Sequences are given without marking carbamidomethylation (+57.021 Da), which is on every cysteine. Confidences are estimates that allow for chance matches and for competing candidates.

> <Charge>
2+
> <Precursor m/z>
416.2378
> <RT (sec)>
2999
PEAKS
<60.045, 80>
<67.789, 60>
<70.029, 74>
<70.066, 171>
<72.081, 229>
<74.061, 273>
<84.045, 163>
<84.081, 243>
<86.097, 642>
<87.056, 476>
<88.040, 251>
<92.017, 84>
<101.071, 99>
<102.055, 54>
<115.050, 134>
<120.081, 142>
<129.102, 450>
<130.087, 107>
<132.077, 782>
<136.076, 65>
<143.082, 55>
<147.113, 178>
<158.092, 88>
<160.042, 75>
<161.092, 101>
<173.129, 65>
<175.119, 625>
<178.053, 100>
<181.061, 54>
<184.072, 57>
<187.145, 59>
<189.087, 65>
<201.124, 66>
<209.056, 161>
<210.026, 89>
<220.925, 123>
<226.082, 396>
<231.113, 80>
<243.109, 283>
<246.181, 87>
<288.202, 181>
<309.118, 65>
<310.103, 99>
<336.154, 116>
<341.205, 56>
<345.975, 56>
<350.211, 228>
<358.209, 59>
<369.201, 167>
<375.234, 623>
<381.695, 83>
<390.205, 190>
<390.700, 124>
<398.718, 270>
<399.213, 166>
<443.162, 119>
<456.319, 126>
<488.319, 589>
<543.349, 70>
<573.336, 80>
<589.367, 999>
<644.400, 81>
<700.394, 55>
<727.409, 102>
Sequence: NQTLSLR (confidence 50%); NQTISLR (confidence 50%)
The sequence fits with Ile and with Leu.
Observed mass: 830.461 Da
Annotated peaks, taking the likeliest candidate: 60.045: immonium S | 74.061: immonium T | 84.045: immonium Q-NH3 | 86.097: immonium L/I | 87.056: a1 | 101.071: immonium Q | 158.092: y1-NH3 | 173.129: int. LS-CO | 175.119: y1 | 201.124: int. LS | 226.082: b2-NH3 | 243.109: b2 | 288.202: y2 | 350.211: y6-H2O++ | 358.209: y3-NH3 | 375.234: y3 | 488.319: y4 | 589.367: y5 | 700.394: y6-NH3

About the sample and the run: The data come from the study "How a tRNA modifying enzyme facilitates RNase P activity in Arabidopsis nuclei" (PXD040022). Organism(s): Nicotiana benthamiana. Experimental condition: material: leaves; extract: immunoprecipitation. Peptides were generated by digestion with trypsin. Instrument | Q Exactive.